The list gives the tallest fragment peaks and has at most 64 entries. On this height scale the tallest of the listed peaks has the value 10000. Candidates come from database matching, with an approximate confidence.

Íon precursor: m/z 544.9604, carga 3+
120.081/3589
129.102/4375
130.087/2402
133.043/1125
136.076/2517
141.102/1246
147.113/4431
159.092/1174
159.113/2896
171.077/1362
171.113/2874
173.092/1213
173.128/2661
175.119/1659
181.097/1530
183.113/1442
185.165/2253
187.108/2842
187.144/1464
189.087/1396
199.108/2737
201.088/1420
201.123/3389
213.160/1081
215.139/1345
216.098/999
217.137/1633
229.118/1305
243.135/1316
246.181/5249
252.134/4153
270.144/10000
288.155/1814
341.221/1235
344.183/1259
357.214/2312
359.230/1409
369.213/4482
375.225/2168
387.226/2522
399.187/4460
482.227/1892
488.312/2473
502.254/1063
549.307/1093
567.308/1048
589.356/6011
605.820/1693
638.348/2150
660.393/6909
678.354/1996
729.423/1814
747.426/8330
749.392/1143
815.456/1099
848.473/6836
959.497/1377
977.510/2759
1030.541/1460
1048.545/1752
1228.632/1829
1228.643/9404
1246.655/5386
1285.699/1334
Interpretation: VSTVPTAETSATIEVK (confident, 99%)
Mods: none; Intensity explained: 78%; Bonds covered: 13 of 15; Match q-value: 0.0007; Observed mass: 1631.859 Da; Order not fixed by the main ion series: V1-S2, P5-T6
Fragment annotation:
120.081/3589 [unknown]
129.102/4375 [y1-H2O]
130.087/2402 [y1-NH3]
133.043/1125 [unknown]
136.076/2517 [unknown]
141.102/1246 [unknown]
147.113/4431 [y1]
159.092/1174 [unknown]
159.113/2896 [a2]
171.077/1362 [int ST-H2O]
171.113/2874 [int PT-CO]
173.092/1213 [int TA]
173.128/2661 [int TV-CO]
175.119/1659 [unknown]
181.097/1530 [int PT-H2O]
183.113/1442 [int TV-H2O]
185.165/2253 [unknown]
187.108/2842 [b2]
187.144/1464 [int TI-CO]
189.087/1396 [int ST]
199.108/2737 [int PT]
201.088/1420 [int AE]
201.123/3389 [int TV]
213.160/1081 [unknown]
215.139/1345 [int TI]
216.098/999 [unknown]
217.137/1633 [unknown]
229.118/1305 [int EV]
243.135/1316 [int IE]
246.181/5249 [y2]
252.134/4153 [unknown]
270.144/10000 [b3-H2O]
288.155/1814 [b3]
341.221/1235 [unknown]
344.183/1259 [int TIE]
357.214/2312 [y3-H2O]
359.230/1409 [a4]
369.213/4482 [b4-H2O]
375.225/2168 [y3]
387.226/2522 [b4]
399.187/4460 [int PTAE]
482.227/1892 [unknown]
488.312/2473 [y4]
502.254/1063 [unknown]
549.307/1093 [unknown]
567.308/1048 [b6-H2O]
589.356/6011 [y5]
605.820/1693 [unknown]
638.348/2150 [b7-H2O]
660.393/6909 [y6]
678.354/1996 [unknown]
729.423/1814 [unknown]
747.426/8330 [y7]
749.392/1143 [unknown]
815.456/1099 [unknown]
848.473/6836 [y8]
959.497/1377 [y9-H2O]
977.510/2759 [y9]
1030.541/1460 [y10-H2O]
1048.545/1752 [y10]
1228.632/1829 [unknown]
1228.643/9404 [y12-H2O]
1246.655/5386 [y12]
1285.699/1334 [unknown]

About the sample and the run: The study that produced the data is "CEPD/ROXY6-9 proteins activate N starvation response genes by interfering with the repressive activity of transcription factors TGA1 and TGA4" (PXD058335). The sample under study is from Arabidopsis thaliana. The sample: strain: Col-0; material: root; treatment: biotin 150 µM, 1 h; extract: streptavidin pull-down of biotinylated proteins. Enzyme used for proteolysis: trypsin. What were the spectra measured on? Q Exactive HF. Fragment m/z values are singly charged equivalents where a charge could be assigned, and as recorded otherwise.